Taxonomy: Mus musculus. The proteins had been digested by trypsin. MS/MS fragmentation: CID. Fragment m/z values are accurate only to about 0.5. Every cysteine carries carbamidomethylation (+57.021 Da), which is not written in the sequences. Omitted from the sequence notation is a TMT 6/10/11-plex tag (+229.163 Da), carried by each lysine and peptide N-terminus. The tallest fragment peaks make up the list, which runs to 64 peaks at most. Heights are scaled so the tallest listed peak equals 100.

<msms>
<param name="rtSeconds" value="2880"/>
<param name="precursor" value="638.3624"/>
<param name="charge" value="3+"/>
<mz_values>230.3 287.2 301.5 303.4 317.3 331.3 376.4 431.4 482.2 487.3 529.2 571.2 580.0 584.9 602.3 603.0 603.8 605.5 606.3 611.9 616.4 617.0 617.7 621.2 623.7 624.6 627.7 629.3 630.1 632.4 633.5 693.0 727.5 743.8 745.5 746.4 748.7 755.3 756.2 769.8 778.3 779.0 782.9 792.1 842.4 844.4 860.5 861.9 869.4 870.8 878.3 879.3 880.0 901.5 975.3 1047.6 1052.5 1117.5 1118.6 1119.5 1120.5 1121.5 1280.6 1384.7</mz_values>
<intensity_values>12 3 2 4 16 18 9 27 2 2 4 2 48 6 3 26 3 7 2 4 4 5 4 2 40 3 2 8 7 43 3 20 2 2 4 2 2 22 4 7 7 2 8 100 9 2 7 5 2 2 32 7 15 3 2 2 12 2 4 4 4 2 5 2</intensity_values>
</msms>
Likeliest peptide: TPTPEPAEVETRK (prob. 99%)
Mass error: -0.9 ppm
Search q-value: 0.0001
From protein: Nuclear receptor-binding protein (Nrbp1, Q99J45)
Position in protein: 431-443
Order not shown by the fragments: P2-T3, P4-E5, P6-E8, V9-E10, T11-R12
Peak labels:
* 376.4 = y1
* 317.3 = y3++
* 431.4 = y5++
* 580.0 = y8++
* 1384.7 = y10
* 693.0 = y10++
* 792.1 = y12++
* 331.3 = b1
* 529.2 = b3
* 755.3 = b5
* 1052.5 = b8
* 1280.6 = b10
* 616.4 = y3-NH3
* 745.5 = y4-NH3
* 782.9 = y12-H2O++
* 303.4 = a1
* 632.4 = prec-H2O+++
* 746.4 = y4-NH3 M+1
* 756.2 = b5 M+1